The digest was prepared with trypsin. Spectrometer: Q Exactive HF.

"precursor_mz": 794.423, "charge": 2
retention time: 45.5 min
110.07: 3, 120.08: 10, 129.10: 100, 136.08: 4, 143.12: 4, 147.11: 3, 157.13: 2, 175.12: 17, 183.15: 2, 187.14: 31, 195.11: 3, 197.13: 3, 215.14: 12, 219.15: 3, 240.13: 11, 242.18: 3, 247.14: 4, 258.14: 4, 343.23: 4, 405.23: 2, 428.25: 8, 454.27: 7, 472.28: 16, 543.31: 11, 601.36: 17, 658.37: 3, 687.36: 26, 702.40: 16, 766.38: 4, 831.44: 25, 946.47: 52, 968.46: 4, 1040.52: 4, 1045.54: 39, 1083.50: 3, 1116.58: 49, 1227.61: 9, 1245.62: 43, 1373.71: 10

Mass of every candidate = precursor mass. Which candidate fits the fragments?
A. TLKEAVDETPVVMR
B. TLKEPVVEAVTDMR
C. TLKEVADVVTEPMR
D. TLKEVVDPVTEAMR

TLKEAVDETPVVMR, listed as A. How many b and y ions does each candidate match? 15 for A, 8 for B, 10 for C and 8 for D.

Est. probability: 0.99
Matched peaks:
y1: 175.12
y3: 405.23
y5: 601.36
y6: 702.40
y7: 831.44
y8: 946.47
y9: 1045.54
y10: 1116.58
y11: 1245.62
y12: 1373.71
y12 2+: 687.36
b2: 215.14
b3: 343.23
b4: 472.28
b5: 543.31
y11-H2O: 1227.61
b2-H2O: 197.13
b4-H2O: 454.27
a2: 187.14
KE-H2O internal: 240.13
LK internal: 242.18
KE internal: 258.14
KEAV internal: 428.25